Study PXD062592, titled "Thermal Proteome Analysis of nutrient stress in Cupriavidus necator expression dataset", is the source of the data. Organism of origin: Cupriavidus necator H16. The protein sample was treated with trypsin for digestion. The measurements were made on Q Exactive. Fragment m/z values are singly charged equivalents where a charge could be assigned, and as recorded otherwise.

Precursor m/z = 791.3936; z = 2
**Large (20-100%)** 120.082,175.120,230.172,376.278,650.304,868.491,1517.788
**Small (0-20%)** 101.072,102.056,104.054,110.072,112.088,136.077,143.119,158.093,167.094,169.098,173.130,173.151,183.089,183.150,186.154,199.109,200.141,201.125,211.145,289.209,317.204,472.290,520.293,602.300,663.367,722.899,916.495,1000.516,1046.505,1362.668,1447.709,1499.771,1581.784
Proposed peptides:
#1 [+229.1629]-SMSDPIADM[+15.9949]LTR	0.35
#2 [+229.1629]-SM[+15.9949]SDPIADMLTR	0.25
#3 [+229.1629]-SMSDP[+15.9949]IADMLTR	0.05
The fragments leave the site open.
Observed mass: 1580.773 Da
Peak annotations under the best match: 175.12 y1, 317.20 b1, 650.30 b4, 1046.51 b8, 158.09 y1-NH3, 472.29 y4-CH4SO, 868.49 y8-CH4SO, 289.21 a1, 1581.78 precursor, 104.05 immonium M, 112.09 immonium R-NH3, 230.17 intact tag